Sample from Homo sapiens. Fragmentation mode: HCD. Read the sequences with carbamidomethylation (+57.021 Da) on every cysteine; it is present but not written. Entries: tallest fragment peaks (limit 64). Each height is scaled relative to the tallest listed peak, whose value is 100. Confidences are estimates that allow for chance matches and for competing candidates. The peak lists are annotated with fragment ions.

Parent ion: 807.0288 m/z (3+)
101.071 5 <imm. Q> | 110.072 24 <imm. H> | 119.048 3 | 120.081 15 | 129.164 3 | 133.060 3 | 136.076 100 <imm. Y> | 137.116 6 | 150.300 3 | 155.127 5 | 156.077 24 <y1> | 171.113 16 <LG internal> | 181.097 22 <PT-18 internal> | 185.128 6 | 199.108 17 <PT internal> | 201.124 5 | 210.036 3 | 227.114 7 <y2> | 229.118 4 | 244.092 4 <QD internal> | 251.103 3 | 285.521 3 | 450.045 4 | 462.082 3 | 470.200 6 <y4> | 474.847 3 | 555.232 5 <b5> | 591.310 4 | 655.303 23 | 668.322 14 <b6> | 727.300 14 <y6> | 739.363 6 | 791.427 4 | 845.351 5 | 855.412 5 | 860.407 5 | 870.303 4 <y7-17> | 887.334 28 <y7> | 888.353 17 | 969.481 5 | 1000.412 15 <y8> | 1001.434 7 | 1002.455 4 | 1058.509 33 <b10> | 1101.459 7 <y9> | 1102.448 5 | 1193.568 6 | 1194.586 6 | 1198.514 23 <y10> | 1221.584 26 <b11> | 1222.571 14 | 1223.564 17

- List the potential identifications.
  SCLGHLGYLGYPTLCEQDQAH
Match confidence: 98%
Next best: none